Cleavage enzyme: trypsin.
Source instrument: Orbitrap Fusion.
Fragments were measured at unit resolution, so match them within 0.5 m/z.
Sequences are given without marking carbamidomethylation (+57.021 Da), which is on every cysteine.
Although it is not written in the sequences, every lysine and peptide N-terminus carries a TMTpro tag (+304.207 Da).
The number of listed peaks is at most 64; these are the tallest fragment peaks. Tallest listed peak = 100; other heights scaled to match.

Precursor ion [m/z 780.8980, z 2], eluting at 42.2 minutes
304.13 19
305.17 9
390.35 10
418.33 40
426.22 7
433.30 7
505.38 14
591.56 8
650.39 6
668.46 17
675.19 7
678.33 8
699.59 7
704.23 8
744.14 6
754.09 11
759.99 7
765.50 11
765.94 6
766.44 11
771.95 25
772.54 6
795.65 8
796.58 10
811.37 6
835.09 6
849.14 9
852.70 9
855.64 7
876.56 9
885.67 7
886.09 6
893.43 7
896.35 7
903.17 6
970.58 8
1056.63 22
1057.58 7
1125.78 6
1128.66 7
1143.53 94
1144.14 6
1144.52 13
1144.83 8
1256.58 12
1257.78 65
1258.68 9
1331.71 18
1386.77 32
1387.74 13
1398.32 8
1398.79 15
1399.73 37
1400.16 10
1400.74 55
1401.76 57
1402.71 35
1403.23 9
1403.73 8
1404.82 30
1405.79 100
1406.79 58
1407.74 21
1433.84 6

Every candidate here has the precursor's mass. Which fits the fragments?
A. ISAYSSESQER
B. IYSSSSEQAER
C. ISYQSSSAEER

C, sequence ISYQSSSAEER.

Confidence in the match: 0.99
Fragment matches: 1143.53 is y10 | 1257.78 is b9 | 418.33 is b1 | 1386.77 is b10 | 771.95 is prec-H2O^2 | 1056.63 is y9 | 304.13 is y2 | 668.46 is b3 | 505.38 is b2 | 1387.74 is b10+i | 765.50 is y7 | 390.35 is a1 | 796.58 is b4 | 1258.68 is b9+i | 970.58 is b6 | 678.33 is y6 | 855.64 is a5 | 893.43 is y8 | 1057.58 is b7 | 433.30 is y3 | 1128.66 is b8 | 650.39 is b3-H2O